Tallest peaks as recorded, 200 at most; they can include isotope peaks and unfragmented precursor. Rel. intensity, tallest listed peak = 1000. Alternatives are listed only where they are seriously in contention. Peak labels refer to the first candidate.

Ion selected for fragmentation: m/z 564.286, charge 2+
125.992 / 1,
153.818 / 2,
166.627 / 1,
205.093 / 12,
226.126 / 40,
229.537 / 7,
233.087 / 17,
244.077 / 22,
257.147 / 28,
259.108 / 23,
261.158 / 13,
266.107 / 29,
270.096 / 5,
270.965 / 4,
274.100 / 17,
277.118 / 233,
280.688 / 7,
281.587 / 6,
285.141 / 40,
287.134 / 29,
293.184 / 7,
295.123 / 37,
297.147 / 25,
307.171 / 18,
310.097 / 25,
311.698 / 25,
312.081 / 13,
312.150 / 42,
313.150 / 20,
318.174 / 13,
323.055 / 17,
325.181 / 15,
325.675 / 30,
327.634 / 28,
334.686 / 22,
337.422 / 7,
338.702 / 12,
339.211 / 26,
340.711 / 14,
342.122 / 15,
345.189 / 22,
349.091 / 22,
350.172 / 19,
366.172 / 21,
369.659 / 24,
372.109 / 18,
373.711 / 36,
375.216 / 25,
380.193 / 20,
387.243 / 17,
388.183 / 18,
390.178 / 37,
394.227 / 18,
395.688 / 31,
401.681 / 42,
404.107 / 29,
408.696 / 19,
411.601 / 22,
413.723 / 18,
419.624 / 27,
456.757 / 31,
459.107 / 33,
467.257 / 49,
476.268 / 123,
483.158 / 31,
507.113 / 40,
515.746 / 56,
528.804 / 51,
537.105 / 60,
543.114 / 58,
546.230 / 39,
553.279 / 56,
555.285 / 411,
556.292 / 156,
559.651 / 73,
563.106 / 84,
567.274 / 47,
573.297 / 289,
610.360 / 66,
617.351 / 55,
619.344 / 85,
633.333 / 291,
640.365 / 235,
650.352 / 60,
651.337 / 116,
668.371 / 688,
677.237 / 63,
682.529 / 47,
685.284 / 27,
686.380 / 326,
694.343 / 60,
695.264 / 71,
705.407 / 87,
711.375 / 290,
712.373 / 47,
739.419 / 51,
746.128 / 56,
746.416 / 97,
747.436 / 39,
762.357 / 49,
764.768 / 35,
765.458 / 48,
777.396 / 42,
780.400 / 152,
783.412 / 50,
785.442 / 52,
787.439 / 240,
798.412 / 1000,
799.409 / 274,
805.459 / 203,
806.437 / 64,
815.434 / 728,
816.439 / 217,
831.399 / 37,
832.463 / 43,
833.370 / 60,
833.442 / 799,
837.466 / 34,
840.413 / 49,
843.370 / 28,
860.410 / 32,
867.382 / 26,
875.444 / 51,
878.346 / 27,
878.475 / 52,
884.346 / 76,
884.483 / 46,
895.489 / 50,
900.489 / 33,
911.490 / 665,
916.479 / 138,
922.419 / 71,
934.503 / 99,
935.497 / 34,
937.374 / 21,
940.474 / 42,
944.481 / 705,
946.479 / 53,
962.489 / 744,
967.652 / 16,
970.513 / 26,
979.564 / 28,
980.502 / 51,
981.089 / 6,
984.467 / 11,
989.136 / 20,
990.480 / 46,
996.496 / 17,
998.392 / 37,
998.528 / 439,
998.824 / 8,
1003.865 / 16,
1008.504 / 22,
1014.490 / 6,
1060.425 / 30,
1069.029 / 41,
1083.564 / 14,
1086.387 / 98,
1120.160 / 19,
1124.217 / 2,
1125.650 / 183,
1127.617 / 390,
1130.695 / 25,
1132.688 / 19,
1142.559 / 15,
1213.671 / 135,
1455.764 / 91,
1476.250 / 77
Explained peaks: 261.158 (LF internal), 277.118 (y2-H2O), 295.123 (y2), 312.150 (b3-H2O), 313.150 (b3-H2O M+1), 334.686 (b6-H2O++), 555.285 (y4), 556.292 (y4 M+1), 573.297 (b5), 668.371 (b6-H2O), 686.380 (b6), 694.343 (y5-NH3), 711.375 (y5), 712.373 (y5 M+1), 780.400 (y6-H2O), 798.412 (y6), 799.409 (y6 M+1), 805.459 (a7), 815.434 (b7-H2O), 816.439 (b7-H2O M+1), 833.442 (b7), 911.490 (y7), 934.503 (a8), 935.497 (a8 M+1), 944.481 (b8-H2O), 962.489 (b8), 980.502 (y8-H2O), 998.528 (y8)
Proposed peptide: ESISRLFEF (confidence 0.99)
Formula: C52H78N12O16 | Theoretical neutral mass: 1126.5659 Da | Share of listed intensity explained: 58% | Bond coverage: 8 of 8 | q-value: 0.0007 | Order not shown by the fragments: none

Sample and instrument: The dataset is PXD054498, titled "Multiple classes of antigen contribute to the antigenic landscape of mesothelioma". The biological material was derived from Homo sapiens. Recorded for this sample: material: pleural effusion cells; clinical group: epithelioid malignant pleural mesothelioma; extract: HLA class I peptides (W6/32 immunoprecipitation). Enzyme field: none; sample not digested. MS used: Bruker Daltonics timsTOF series.